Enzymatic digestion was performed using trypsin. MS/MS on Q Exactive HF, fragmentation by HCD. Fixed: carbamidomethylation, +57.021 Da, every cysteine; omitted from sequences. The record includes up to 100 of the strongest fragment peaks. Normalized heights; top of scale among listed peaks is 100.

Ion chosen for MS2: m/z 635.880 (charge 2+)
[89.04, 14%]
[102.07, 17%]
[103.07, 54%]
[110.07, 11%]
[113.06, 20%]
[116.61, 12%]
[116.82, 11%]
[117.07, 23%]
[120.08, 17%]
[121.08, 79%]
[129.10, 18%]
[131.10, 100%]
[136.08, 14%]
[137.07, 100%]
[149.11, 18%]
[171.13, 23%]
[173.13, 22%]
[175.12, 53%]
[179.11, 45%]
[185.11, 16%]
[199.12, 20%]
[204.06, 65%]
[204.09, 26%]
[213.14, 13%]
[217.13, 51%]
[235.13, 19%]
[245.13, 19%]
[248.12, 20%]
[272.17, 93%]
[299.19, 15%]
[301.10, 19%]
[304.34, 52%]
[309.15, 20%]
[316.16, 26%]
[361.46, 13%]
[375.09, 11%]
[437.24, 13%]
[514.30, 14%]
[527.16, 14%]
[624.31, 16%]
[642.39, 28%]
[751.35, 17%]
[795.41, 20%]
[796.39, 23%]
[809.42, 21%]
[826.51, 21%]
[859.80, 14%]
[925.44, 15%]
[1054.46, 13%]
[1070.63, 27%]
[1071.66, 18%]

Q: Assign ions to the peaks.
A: 175.12 = y(1); 272.17 = y(2); 514.30 = y(4); 642.39 = y(5); 826.51 = y(7); 1070.63 = y(9); 173.13 = a(2); 120.08 = imm. F

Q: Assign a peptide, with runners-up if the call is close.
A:
- VTPFAIKLEPR: high, 99%